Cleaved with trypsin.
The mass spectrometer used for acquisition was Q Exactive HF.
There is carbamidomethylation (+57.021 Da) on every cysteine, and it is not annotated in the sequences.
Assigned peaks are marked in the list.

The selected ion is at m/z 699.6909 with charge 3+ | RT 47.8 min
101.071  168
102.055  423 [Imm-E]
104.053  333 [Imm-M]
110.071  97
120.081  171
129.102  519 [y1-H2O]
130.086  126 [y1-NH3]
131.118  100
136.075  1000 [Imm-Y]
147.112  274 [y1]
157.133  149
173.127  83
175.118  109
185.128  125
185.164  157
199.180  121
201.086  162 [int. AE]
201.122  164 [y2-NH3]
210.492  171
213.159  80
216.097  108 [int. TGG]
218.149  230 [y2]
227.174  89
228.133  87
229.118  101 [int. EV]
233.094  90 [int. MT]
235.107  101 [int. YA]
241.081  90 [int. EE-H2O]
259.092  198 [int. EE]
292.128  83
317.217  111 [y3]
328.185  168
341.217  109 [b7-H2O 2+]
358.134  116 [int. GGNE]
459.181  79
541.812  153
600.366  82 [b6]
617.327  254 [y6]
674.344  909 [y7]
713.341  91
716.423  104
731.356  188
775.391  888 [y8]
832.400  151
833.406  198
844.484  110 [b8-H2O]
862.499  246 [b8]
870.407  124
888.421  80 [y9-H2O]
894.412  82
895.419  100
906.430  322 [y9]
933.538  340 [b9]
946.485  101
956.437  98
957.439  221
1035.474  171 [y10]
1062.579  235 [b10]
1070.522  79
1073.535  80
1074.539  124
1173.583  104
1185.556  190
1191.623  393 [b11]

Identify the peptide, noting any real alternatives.
KVGTITVYAEEMTGGNEVAK, 99%

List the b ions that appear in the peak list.
b6, b8, b9, b10 and b11.

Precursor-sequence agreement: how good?
Since the calculated m/z is 699.6893, the error works out to +2.3 ppm.

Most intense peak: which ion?
Ion Imm-Y is the peak at m/z 136.075: the immonium ion of tyrosine.